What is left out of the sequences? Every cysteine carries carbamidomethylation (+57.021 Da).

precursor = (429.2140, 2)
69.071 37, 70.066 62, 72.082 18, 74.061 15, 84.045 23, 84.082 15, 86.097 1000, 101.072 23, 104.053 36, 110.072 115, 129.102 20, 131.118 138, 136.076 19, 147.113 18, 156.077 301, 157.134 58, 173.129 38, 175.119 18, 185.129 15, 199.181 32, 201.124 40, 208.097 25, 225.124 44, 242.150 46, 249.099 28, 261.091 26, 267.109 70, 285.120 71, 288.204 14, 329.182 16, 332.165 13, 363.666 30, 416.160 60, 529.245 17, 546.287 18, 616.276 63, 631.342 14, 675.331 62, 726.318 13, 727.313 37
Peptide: IQSLMEH (confidence 0.98)
Precursor mass error: +2.5 ppm
Observed mass: 856.413 Da
Specificity: one end was not made by the enzyme
Assignments:
y1: 156.077
y2: 285.120
y3: 416.160
y4: 529.245
y5: 616.276
b2: 242.150
b3: 329.182
y2-H2O: 267.109
y6-H2O: 726.318
y6-NH3: 727.313
y6-H2O++: 363.666
b2-NH3: 225.124
int SL-CO: 173.129
int SL: 201.124
int ME: 261.091
int SLM: 332.165
immonium E-H2O: 84.045
immonium L/I: 86.097
immonium Q: 101.072
immonium M: 104.053
immonium H: 110.072

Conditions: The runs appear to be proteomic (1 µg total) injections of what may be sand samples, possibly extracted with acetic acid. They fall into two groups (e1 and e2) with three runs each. The peptides come from proteins digested with trypsin. Precursors were fragmented using HCD.